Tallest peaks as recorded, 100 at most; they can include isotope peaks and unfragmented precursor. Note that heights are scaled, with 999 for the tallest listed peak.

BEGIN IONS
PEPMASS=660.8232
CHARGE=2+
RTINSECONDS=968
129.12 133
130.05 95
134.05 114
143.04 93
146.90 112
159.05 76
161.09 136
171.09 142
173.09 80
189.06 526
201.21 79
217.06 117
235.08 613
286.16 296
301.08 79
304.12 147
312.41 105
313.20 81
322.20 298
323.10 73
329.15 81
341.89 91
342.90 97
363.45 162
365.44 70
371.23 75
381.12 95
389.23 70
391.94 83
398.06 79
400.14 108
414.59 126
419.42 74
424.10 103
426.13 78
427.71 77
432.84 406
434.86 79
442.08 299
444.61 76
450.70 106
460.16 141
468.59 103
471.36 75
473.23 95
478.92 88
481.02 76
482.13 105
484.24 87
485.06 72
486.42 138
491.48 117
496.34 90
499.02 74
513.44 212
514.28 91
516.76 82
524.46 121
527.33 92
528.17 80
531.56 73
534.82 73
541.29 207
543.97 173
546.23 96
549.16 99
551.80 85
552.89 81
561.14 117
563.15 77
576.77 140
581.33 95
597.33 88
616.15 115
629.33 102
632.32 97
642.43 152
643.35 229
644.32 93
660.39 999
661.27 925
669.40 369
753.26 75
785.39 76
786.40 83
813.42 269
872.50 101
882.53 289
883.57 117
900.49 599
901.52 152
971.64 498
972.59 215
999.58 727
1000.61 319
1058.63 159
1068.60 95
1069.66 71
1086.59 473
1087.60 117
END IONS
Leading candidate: DGRLVQGSSVSTD (confidence 99%)
Mods: none
Bonds covered: 9 of 12
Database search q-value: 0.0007
Protein: SLH domain-containing protein (Ccel_0288, B8I595)
Residues: 673-685
Species: Ruminiclostridium cellulolyticum
Cleavage: one end was not made by the enzyme
Residues whose order the peaks leave open: D1-G2, L4-V5, G7-S8
Marked peaks: 134.05 is y1, 173.09 is b2, 235.08 is y2, 304.12 is y3-H2O, 322.20 is y3, 329.15 is b3, 541.29 is b5, 669.40 is b6, 813.42 is b8, 900.49 is b9, 901.52 is b9 isotope, 999.58 is b10, 1000.61 is b10 isotope, 1068.60 is b11-H2O, 1086.59 is b11, 1087.60 is b11 isotope

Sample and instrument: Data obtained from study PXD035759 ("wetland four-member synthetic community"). Experimental condition: organism: Ruminiclostridium cellulolyticum + Desulfovibrio vulgaris + Methanospirillum hungatei + Methanosaeta concilii; strain: H10 + Hildenborough + JF-1 + GP6; material: cells (quad-culture cell pellet); medium: modified VM medium with 10 g/L cellulose. The proteins were cleaved with trypsin. Measured on LTQ Orbitrap Elite (HCD). Expect fragment mass errors of up to 0.5 m/z.